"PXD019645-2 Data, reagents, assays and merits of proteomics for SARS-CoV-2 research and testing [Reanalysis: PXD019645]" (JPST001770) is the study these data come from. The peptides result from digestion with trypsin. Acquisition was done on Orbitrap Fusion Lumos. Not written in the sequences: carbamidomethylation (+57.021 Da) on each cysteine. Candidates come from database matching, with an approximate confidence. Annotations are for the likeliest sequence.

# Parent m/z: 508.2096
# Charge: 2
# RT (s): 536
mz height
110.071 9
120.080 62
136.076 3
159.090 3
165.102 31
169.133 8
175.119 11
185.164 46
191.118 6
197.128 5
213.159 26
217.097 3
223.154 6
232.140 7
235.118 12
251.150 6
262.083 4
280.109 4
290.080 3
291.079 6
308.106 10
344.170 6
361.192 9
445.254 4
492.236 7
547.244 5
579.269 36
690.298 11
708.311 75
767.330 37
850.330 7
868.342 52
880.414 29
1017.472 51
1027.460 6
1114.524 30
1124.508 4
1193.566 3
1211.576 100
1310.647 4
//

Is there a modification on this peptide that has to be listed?
No, nothing to report.

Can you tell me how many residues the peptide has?
It contains 7 residues.

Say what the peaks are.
{"y1": 175.12, "y3": 492.24, "y4": 579.27, "y5": 708.31, "y6": 868.34, "b2": 308.11, "y2-17": 344.17, "y5-18": 690.30, "y6-18": 850.33, "a2": 280.11, "imm. F": 120.08, "imm. W": 159.09}

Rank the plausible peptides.
FCESMWR
Assignment confidence: secure, 99%

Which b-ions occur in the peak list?
b2.

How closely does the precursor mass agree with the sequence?
Error -0.5 ppm vs. calculated m/z 508.2099.